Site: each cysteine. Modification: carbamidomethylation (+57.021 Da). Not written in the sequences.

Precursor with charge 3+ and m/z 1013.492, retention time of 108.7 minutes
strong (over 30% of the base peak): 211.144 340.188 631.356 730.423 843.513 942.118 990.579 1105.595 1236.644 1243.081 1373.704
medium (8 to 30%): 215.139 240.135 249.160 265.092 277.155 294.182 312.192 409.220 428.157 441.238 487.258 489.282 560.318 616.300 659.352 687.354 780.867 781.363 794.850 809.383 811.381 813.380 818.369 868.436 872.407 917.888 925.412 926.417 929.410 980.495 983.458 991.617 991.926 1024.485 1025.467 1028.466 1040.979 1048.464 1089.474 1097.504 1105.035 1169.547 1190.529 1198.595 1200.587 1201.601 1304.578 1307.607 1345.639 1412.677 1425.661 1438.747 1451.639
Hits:
1. ITPLEFEKDDDTNFHMDFIVAASNLR [firm]
Mods: none; Elemental formula: C135H204N34O44S; Explained intensity: 67%; Protein match: E1 ubiquitin-activating enzyme (A0A8R2AJ07); Protein positions: 835-860; Residues the ladder does not order: I1-T2, T12-F14, S23-R26
Labelled peaks:
489.28: y4
560.32: y5
631.36: y6
730.42: y7
843.51: y8
990.58: y9
1105.60: y10
1236.64: y11
1373.70: y12
687.35: y12++
868.44: y15++
983.46: y17++
1040.98: y18++
1105.04: y19++
1169.55: y20++
1243.08: y21++
1307.61: y22++
1412.68: y24++
942.12: y24+++
215.14: b2
312.19: b3
294.18: b3-H2O
1089.47: b18-H2O++
211.14: int PL
340.19: int PLE
441.24: int TPLE
487.26: int PLEF
616.30: int PLEFE

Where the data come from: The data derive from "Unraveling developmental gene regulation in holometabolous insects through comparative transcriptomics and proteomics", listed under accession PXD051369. Sample from Bombyx mori. Sample conditions: material: whole animal; time: egg, freshly laid (white); stage: egg. The digesting enzyme was trypsin. Mass spectrometer Orbitrap Exploris 480, fragmentation HCD.